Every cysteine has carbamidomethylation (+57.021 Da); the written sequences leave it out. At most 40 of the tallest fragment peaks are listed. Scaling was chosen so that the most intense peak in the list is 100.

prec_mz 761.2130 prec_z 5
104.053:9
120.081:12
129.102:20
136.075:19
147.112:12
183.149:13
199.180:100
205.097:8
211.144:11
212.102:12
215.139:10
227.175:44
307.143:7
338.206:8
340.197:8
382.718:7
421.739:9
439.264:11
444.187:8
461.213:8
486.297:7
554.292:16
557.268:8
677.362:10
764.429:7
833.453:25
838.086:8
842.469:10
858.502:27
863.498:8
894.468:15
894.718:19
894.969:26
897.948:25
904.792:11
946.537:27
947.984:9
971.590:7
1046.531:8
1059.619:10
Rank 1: ILPNKVDPLVSLMMVEKVPDSTYEMIGGLDKQIK as its M+1 isotope (60%)
Measured neutral mass: 3801.029 Da (M+1 peak)
Peak labels:
| m/z | ion |
|---|---|
| 147.11 | y(1) |
| 858.50 | y(8) |
| 971.59 | y(9) |
| 486.30 | y(9)^2+ |
| 897.95 | y(16)^2+ |
| 838.09 | y(22)^3+ |
| 904.79 | y(24)^3+ |
| 227.18 | b(2) |
| 439.26 | b(8)^2+ |
| 129.10 | y(1)-18 |
| 199.18 | a(2) |
| 183.15 | int(LP-28) |
| 211.14 | int(LP) |
| 212.10 | int(PN) |
| 340.20 | int(PNK) |
| 554.29 | int(PNKVD) |
| 104.05 | imm M |
| 136.08 | imm Y |

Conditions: organism=Homo sapiens. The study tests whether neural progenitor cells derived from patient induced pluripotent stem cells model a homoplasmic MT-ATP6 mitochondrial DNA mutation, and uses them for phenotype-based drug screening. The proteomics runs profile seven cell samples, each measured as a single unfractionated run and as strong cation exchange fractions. Sample conditions: method: strong cation exchange fractionation; extract: strong cation exchange peptide fraction; fraction: SCX fraction X. The peptides result from digestion with trypsin. Tandem mass spectra were obtained by HCD.